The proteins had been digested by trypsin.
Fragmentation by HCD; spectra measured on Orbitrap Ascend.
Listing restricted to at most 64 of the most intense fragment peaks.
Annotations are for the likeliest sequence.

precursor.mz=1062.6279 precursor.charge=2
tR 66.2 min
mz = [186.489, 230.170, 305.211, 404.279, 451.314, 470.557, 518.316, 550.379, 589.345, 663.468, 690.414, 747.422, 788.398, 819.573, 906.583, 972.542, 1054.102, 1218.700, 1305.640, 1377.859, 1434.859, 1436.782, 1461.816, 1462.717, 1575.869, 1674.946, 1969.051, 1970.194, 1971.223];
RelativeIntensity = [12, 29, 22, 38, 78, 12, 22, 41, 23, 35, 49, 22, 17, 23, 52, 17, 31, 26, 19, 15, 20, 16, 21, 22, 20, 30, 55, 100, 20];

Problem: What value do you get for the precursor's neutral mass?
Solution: Neutral mass: 2123.241 Da; formula: (m/z − 1.00728) × 2.

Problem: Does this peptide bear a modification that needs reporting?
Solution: Yes: a TMTpro tag on the N-terminus and a TMTpro tag on K15.

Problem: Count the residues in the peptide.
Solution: 15 amino acid residues.

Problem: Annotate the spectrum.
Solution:
305.211  cleaved tag
404.279  b1
451.314  y1
518.316  b2
550.379  y2
663.468  y3
690.414  b4
747.422  b5
819.573  y5
906.583  y6
972.542  b7
1054.102  precursor-NH3^2+
1218.700  b9
1377.859  y10
1434.859  y11
1461.816  b12

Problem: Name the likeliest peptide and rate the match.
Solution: [+304.2071]-VNATGPQFVSGVIVK[+304.2071]
Chance of being right: 0.99

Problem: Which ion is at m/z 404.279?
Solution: m/z 404.279 represents b1, namely the first residue (V), charge 1+.